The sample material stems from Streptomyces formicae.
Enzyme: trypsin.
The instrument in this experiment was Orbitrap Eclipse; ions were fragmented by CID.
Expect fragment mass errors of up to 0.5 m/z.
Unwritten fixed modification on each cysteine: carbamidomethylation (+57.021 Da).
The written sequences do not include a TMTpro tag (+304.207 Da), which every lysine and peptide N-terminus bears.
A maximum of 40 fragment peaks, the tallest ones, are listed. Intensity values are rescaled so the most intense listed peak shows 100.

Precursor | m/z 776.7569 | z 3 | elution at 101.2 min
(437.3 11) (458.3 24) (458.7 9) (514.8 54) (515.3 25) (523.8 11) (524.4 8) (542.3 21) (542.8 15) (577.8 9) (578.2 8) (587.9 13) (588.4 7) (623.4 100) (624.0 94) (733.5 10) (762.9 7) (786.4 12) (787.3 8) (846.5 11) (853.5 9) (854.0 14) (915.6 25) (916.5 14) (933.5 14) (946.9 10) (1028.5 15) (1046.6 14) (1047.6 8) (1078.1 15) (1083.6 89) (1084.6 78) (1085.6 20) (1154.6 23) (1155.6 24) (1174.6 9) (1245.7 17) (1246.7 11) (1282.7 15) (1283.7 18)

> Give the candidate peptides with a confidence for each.
LADELSIQAPSLYWYVR
Estimated probability: 0.99
Alternative assignments: none close

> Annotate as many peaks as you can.
623.4  y4 or b9^2
1083.6  y8
915.6  b6-18
1154.6  y9
542.3  y8^2
1245.7  b9
1028.5  b15^2 or b7-18
1282.7  y10
1046.6  b7
933.5  b6
916.5  b6-18+i
587.9  b8^2
786.4  y5
846.5  b5
1246.7  b9+i
437.3  y3
946.9  y16-18^2 or b14^2
733.5  b4
853.5  b13^2
577.8  y9^2
1174.6  b8
1047.6  b7+i
762.9  b12-18^2

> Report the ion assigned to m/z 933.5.
It is b6 at m/z 933.5: the first 6 residues (LADELS), charge 1+.

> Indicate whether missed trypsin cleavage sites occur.
It has none.